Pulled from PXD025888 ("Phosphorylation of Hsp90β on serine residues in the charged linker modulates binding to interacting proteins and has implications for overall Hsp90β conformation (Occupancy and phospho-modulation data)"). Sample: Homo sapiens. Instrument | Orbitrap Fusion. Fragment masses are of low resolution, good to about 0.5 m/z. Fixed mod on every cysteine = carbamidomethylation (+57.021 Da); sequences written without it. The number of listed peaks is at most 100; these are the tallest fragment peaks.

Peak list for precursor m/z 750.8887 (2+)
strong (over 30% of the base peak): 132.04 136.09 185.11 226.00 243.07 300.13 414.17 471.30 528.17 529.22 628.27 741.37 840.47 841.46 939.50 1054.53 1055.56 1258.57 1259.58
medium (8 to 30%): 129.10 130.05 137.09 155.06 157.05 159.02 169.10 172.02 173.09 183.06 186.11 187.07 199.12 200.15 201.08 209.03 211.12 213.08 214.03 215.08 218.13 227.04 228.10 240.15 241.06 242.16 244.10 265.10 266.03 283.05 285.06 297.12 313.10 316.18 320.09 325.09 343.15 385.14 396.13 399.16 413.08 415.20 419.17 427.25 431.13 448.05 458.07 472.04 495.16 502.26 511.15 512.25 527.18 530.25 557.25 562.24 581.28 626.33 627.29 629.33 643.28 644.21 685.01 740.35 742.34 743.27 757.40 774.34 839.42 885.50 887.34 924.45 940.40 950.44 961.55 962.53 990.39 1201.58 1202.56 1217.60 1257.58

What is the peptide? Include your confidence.
NQGFDVVLVDTAGR[+10.0083]
Chance of being right: 0.99
Alternatives: -

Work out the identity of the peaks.
ion	m/z
y1	185.11
a2	215.08
b2-NH3	226.00
y2	242.16
b2	243.07
b3-NH3	283.05
b3	300.13
y3	313.10
y4	414.17
y4 M+1	415.20
a4	419.17
y10++	528.17
y5	529.22
y5 M+1	530.25
b5	562.24
y6	628.27
y6 M+1	629.33
b6-H2O	643.28
y7	741.37
y8	840.47
y8 M+1	841.46
y9	939.50
y9 M+1	940.40
y10	1054.53
y10 M+1	1055.56
y11	1201.58
y11 M+1	1202.56
y12	1258.57

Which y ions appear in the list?
y1, y2, y3, y4, y5, y6, y7, y8, y9, y10, y11 and y12.